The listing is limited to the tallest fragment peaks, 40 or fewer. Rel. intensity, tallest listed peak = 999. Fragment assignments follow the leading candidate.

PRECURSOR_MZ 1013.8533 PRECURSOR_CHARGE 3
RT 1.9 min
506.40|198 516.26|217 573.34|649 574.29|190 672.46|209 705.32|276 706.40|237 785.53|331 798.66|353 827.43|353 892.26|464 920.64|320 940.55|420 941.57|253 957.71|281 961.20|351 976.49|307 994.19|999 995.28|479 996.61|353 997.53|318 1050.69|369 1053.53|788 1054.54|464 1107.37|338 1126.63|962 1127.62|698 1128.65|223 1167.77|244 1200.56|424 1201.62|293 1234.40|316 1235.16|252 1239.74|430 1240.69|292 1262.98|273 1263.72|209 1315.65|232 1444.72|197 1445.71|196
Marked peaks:
m/z 573.34: y5+
m/z 672.46: y6+ +V
m/z 785.53: y7+ +L
m/z 506.40: y9++ +PE
m/z 1126.63: y10+ +D
m/z 1239.74: y11+ +L
m/z 798.66: y15++
m/z 920.64: y17++ +DE
m/z 994.19: y18++ +F
m/z 1050.69: y19++ +L
m/z 1107.37: y20++ +L
m/z 827.43: b8+
m/z 940.55: b9+ +L
m/z 1053.53: b10+ +L
m/z 1200.56: b11+ +F
m/z 1315.65: b12+ +D
m/z 1444.72: b13+ +E
m/z 957.71: b18++
m/z 1234.40: b23++
m/z 516.26: b5+ or y4+
m/z 1262.98: y23++ or b24++
m/z 574.29: y5+ isotope
m/z 941.57: b9+ isotope
m/z 1054.54: b10+ isotope
m/z 1127.62: y10+ isotope
m/z 1201.62: b11+ isotope
m/z 1240.69: y11+ isotope
m/z 1445.71: b13+ isotope
Suggested sequence: ALAMEPDVLLFDEPTSALDPELVGEVLR
Confidence: probable
Alternatives: none
Mods: none | Elemental formula: C136H219N31O45S | Explained intensity: 75% | Bond coverage: 12 of 27 | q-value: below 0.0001 | Measured neutral mass: 3038.538 Da | Order not shown by the fragments: A1-V8, P14-A17, P20-E21, G24-R28

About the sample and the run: The peptides result from digestion with trypsin. Data acquired on LTQ Orbitrap Velos. Fragments were measured at unit resolution, so match them within 0.5 m/z.